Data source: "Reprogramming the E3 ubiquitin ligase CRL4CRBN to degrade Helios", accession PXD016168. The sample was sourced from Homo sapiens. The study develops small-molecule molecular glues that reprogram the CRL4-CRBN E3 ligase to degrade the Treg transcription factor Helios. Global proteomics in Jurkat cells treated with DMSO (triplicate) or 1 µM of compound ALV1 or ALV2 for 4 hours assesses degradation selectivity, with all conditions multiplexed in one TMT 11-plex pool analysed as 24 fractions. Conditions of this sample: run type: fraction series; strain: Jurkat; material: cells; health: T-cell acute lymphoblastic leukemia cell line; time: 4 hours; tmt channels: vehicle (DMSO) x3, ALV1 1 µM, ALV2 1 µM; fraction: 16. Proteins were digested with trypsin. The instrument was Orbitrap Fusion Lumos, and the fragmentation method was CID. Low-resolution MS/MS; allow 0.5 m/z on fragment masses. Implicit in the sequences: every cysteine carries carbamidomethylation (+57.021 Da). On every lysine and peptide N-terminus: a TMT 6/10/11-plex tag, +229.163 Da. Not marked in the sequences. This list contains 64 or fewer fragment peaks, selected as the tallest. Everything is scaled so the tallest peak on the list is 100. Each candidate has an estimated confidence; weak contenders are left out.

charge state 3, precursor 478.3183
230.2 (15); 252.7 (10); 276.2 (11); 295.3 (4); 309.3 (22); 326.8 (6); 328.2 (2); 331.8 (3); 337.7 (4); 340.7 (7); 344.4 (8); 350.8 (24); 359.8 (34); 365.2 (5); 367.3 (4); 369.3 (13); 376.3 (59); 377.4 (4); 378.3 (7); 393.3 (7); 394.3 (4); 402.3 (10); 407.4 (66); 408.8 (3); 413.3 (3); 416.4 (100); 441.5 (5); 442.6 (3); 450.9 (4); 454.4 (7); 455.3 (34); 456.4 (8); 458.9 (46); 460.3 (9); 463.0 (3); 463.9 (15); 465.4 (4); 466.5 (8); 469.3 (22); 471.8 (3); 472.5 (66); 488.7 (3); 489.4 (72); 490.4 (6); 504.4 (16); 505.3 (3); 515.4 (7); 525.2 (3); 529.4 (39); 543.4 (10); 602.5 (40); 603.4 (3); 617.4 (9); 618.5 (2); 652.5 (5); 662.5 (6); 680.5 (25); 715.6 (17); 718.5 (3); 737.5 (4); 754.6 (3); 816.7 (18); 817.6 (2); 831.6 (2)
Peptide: HHLTLLLK
Match probability: 0.99
Close rivals: none
Molecular formula: C62[13C]8H119N15[15N]2O14
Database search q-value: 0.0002
Protein: Nuclear receptor-binding protein (NRBP1, Q9UHY1)
Species: Homo sapiens
Neutral mass: 1431.933 Da
Residues whose order the peaks leave open: none
Marked peaks:
376.3 → y(1)
489.4 → y(2)
602.5 → y(3)
715.6 → y(4)
816.7 → y(5)
408.8 → y(5)^2+
465.4 → y(6)^2+
367.3 → b(1)
504.4 → b(2)
252.7 → b(2)^2+
617.4 → b(3)
309.3 → b(3)^2+
718.5 → b(4)
359.8 → b(4)^2+
831.6 → b(5)
416.4 → b(5)^2+
529.4 → b(7)^2+
407.4 → b(5)-H2O^2+
463.9 → b(6)-H2O^2+
472.5 → prec-H2O^3+
377.4 → y(1) isotope
490.4 → y(2) isotope
505.3 → b(2) isotope
603.4 → y(3) isotope
618.5 → b(3) isotope
817.6 → y(5) isotope